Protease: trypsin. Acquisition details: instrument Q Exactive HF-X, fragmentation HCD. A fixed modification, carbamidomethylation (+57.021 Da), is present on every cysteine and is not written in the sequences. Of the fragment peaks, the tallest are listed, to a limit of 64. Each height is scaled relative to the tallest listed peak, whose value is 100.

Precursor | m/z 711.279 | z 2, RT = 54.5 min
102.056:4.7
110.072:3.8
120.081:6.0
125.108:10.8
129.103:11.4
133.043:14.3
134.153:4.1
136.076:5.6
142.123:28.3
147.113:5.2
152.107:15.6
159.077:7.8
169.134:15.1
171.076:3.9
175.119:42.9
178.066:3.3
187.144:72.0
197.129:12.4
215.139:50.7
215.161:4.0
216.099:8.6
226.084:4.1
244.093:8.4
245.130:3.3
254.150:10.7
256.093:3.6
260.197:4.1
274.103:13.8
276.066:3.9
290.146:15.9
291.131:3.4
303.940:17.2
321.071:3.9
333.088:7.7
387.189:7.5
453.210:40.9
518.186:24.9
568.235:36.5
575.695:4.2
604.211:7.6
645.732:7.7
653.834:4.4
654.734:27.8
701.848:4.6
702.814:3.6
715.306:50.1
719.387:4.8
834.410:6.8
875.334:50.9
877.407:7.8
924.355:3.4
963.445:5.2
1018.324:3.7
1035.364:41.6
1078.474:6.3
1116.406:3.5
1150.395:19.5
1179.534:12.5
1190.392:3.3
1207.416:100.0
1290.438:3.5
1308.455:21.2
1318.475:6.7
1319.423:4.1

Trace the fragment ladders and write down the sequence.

A neutral mass of 1420.543 Da follows from the precursor at m/z 711.279 with charge 2+.

The y ions, taken from the C-terminus, build up from water plus a proton (19.018):
y1 175.119: +156.101 = R
y2 290.146: +115.027 = D
y3 453.210: +163.064 = Y
y4 568.235: +115.025 = D
y5 715.306: +147.071 = F
y6 875.334: +160.028 = C(+57.02)
y7 1035.364: +160.030 = C(+57.02)
y8 1150.395: +115.031 = D
y9 1207.416: +57.021 = G
y10 1308.455: +101.039 = T
Spacing between the final y ion and MH+: 113.10 = L/I

b-ion series, N-terminus onward, starting at 1.007 (a proton):
b2 215.139: +214.132 = a gap consistent with L/I + T
b4 387.189: +172.050 = a gap consistent with D + G

Matched to LTGDCCFDYDR, 1420.539 Da calc. The mass differences alone cannot distinguish L from I.

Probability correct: 0.99
Labelled peaks: 120.081: imm F | 133.043: imm C(cam) | 136.076: imm Y | 159.077: internal TG | 175.119: y1 | 187.144: a2 | 197.129: b2-H2O | 215.139: b2 | 254.150: b3-H2O | 256.093: internal TGD-H2O | 274.103: internal TGD | 276.066: internal DC | 290.146: y2 | 321.071: internal CC | 333.088: internal GDC | 387.189: b4 | 453.210: y3 | 518.186: y7++ | 568.235: y4 | 575.695: y8++ | 604.211: y9++ | 645.732: y10-H2O++ | 654.734: y10++ | 715.306: y5 | 875.334: y6 | 1035.364: y7 | 1150.395: y8 | 1190.392: y9-NH3 | 1207.416: y9 | 1308.455: y10